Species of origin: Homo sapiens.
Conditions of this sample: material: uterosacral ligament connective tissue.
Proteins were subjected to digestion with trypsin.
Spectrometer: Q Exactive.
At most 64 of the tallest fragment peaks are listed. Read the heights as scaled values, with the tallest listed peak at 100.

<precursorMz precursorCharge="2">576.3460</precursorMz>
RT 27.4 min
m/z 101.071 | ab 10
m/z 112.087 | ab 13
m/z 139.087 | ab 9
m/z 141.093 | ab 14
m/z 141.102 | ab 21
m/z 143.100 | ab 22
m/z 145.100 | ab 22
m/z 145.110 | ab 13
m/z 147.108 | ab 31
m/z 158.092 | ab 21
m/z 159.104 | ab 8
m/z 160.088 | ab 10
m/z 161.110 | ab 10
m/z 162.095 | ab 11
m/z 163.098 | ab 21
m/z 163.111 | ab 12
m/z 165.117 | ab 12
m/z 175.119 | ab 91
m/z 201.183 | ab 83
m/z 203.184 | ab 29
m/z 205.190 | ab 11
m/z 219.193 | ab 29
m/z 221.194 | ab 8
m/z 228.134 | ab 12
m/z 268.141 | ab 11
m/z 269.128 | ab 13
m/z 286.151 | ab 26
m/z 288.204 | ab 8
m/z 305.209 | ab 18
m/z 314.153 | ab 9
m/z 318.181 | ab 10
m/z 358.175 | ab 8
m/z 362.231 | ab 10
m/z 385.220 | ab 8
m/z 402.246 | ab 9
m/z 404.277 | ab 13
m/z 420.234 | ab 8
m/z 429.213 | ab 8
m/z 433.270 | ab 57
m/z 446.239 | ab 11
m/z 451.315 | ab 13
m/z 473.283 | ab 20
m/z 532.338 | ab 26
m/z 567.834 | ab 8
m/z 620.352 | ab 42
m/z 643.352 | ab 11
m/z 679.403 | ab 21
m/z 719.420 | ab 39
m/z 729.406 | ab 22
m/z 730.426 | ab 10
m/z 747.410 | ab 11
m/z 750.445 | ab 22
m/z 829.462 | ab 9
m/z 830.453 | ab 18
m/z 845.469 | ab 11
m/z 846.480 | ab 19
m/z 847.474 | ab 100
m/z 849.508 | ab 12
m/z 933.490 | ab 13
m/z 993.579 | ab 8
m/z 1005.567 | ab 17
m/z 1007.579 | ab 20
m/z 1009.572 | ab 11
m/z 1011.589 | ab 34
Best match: [iTRAQ8plex]-QVFAVQR - 99%
Molecular formula: C45[13C]7H86N15[15N]O13; Theoretical neutral mass: 1150.6765 Da; Error: +0.8 ppm; Share of listed intensity explained: 35%; Measured neutral mass: 1150.677 Da; Order not shown by the fragments: none
Ions assigned: 101.071 [imm(Q)], 112.087 [imm(R-NH3)], 158.092 [y1-NH3], 175.119 [y1], 286.151 [y2-NH3], 318.181 [VFA internal], 385.220 [y3-NH3], 402.246 [y3], 433.270 [b1], 446.239 [FAVQ internal], 473.283 [y4], 532.338 [b2], 567.834 [prec-NH3^2], 620.352 [y5], 679.403 [b3], 719.420 [y6], 750.445 [b4], 849.508 [b5]